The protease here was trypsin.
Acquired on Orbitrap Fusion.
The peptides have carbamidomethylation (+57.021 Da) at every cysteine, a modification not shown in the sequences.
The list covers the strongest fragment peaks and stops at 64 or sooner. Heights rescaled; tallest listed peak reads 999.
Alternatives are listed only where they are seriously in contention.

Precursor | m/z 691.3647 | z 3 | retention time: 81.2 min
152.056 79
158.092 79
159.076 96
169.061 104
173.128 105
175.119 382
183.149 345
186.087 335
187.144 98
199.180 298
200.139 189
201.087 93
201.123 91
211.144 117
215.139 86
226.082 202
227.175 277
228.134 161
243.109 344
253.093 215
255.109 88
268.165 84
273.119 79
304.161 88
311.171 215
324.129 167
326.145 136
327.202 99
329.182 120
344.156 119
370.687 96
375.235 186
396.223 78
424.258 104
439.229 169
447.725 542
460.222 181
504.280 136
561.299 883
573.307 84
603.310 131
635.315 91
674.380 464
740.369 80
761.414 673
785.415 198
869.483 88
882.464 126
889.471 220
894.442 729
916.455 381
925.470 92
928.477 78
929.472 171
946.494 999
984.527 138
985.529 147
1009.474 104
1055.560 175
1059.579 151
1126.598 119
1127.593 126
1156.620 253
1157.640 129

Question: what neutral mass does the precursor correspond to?
2071.072 Da, which is the difference m/z − 1.00728 multiplied by 3.

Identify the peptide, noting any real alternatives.
1. NQTLKAEMPIGQSIGETVR (confidence 0.99)

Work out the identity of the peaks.
175.119 y1, 375.235 y3, 504.280 y4, 561.299 y5, 674.380 y6, 761.414 y7, 889.471 y8, 946.494 y9, 1059.579 y10, 243.109 b2, 344.156 b3, 785.415 b7, 916.455 b8, 1126.598 b10, 158.092 y1-NH3, 329.182 y6-NH3^2, 928.477 y9-H2O, 929.472 y9-NH3, 226.082 b2-NH3, 326.145 b3-H2O, 439.229 b4-H2O, 173.128 int(SI-CO), 183.149 int(PI-CO), 186.087 int(GQ), 187.144 int(TL-CO), 200.139 int(KA), 201.087 int(AE), 201.123 int(SI), 211.144 int(PI), 215.139 int(TL), 255.109 int(GQS-H2O), 268.165 int(PIG), 273.119 int(GQS), 396.223 int(PIGQ), 460.222 int(KAEM), 1127.593 b10 M+1